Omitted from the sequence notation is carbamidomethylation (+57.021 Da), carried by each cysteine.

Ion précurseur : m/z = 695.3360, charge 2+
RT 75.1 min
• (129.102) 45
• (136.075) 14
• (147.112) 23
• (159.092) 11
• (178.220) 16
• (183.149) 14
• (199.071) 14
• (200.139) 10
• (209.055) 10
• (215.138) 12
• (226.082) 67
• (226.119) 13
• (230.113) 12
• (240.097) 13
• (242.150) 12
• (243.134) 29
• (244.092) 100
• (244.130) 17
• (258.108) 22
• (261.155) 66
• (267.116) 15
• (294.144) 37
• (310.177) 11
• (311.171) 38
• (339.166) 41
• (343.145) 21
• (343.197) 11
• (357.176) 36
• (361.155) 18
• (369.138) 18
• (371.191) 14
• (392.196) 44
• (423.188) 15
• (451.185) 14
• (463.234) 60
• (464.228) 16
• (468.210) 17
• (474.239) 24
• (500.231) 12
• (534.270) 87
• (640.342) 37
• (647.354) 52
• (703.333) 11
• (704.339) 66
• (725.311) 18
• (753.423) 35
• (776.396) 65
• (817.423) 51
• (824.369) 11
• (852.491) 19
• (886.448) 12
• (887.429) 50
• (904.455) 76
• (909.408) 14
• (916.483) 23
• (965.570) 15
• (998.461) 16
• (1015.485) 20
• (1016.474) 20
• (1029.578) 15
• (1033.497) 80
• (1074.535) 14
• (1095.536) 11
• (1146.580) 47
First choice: ENLEQEIAAMNK
How sure: very high
Formula: C57H96N16O22S
Calculated mass: 1388.6606 Da
Share of listed intensity explained: 63%
Bonds covered: 10 of 11
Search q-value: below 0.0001
Taxon: Homo sapiens
Assignments:
  147.11 y1
  261.16 y2
  392.20 y3
  463.23 y4
  534.27 y5
  647.35 y6
  776.40 y7
  904.46 y8
  1033.50 y9
  1146.58 y10
  244.09 b2
  357.18 b3
  129.10 y1-H2O
  244.13 y2-NH3
  886.45 y8-H2O
  887.43 y8-NH3
  1015.49 y9-H2O
  1016.47 y9-NH3
  226.08 b2-H2O
  339.17 b3-H2O
  468.21 b4-H2O
  725.31 b6-H2O
  215.14 internal-LE-CO
  230.11 internal-EQ-CO
  240.10 internal-EQ-H2O
  243.13 internal-LE
  258.11 internal-EQ
  371.19 internal-LEQ
  500.23 internal-LEQE

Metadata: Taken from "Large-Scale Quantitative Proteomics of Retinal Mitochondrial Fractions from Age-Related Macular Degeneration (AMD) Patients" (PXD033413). The sample was prepared from Homo sapiens. Sample details: material: retinal pigment epithelium, organelle-enriched fraction; clinical group: early AMD (Minnesota Grading System stage 2). enzyme=trypsin. Recorded on Orbitrap Fusion Lumos.